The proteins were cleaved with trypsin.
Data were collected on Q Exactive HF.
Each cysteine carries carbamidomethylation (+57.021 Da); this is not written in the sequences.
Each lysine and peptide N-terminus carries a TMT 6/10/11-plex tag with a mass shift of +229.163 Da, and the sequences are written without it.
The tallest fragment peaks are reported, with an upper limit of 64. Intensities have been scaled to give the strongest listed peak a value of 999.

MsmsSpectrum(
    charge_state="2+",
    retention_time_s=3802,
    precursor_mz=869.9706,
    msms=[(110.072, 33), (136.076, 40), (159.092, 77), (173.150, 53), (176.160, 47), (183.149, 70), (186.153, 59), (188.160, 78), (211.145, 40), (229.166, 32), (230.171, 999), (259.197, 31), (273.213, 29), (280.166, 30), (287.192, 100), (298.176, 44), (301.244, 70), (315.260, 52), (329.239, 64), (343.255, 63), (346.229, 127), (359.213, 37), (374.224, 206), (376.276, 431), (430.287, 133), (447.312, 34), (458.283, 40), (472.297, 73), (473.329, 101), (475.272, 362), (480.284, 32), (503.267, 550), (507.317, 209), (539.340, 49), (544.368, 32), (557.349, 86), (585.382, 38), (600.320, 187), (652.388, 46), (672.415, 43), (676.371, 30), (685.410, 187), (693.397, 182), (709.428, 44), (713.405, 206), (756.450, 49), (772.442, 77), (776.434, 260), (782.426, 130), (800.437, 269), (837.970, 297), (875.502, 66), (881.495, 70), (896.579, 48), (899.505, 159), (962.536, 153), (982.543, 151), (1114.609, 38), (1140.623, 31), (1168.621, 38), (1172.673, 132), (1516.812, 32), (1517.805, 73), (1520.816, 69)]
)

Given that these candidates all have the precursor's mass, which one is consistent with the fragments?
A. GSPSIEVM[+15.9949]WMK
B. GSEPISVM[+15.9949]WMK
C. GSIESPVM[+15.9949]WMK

B. Series b and y, matched ions: 7 for A, 10 for B and 7 for C.

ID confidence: 0.99
Annotated peaks: 376.276: y1 | 507.317: y2 | 693.397: y3 | 287.192: b1 | 374.224: b2 | 503.267: b3 | 600.320: b4 | 713.405: b5 | 800.437: b6 | 899.505: b7 | 676.371: y3-NH3 | 776.434: y4-CH4SO | 875.502: y5-CH4SO | 962.536: y6-CH4SO | 1172.673: y8-CH4SO | 782.426: b6-H2O | 881.495: b7-H2O | 982.543: b8-CH4SO | 1168.621: b9-CH4SO | 259.197: a1 | 346.229: a2 | 475.272: a3 | 685.410: a5 | 772.442: a6 | 837.970: parent-CH4SO^2+ | 183.149: int(PI-CO) | 211.145: int(PI) | 280.166: int(PIS-H2O) | 298.176: int(PIS) | 159.092: imm W | 230.171: tag ion